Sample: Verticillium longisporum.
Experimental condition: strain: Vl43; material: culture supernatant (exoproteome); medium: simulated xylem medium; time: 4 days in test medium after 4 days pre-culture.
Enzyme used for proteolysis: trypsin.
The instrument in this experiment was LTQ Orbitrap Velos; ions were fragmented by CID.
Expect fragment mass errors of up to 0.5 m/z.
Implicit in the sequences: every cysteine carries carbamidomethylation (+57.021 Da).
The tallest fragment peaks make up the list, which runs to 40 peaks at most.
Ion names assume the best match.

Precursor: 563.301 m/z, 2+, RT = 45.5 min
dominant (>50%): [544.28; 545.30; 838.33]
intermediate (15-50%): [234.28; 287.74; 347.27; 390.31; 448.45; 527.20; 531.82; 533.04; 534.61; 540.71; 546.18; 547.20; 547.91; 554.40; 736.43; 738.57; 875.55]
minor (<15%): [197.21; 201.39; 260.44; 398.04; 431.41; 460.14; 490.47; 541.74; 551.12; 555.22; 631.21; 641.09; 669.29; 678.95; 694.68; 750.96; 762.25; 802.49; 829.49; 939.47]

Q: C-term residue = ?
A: Lysine (K)

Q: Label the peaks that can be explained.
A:
y2 +SK	234.28
y3 +L	347.27
y4 +L	460.14
y8	838.33
y9 +T	939.47
precursor-H2O²⁺	554.40

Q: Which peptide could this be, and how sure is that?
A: WTSGFSLLSK (99%)